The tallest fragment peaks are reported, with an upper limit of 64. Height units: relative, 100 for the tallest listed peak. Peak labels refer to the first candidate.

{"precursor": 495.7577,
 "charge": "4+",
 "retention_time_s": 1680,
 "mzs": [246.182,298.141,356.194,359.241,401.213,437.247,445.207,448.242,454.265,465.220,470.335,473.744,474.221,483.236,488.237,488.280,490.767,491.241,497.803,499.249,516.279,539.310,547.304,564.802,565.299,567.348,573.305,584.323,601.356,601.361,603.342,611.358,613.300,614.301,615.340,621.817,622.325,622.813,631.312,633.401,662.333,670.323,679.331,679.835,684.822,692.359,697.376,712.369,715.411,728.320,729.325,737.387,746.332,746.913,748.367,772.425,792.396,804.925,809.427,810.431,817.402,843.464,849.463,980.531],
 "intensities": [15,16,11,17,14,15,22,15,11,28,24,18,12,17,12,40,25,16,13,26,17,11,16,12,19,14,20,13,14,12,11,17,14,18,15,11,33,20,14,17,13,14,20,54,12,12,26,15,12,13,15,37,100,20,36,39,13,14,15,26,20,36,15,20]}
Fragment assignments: y3 359.24, y4 488.28, y5 601.36, y6 715.41, y7 772.43, y8 843.46, y9 980.53, y9 2+ 490.77, y10 2+ 547.30, y11 2+ 611.36, y13 2+ 697.38, y14 2+ 746.91, internal AGNI 356.19
Sequence: LMQDVGDKLHAGNIELAR 90%
Mods: none
Molecular formula: C84H142N26O27S
Mass error: -12.2 ppm
Residues whose order the peaks leave open: L1-D4, G6-D7, L16-R18

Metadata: Sample species: Flavobacterium sp. F52. The sample: strain: DSM2064 (UW101); material: whole cells; medium: minimal A medium with xyloglucan. Proteolytic enzyme: trypsin. The data come from Orbitrap Fusion.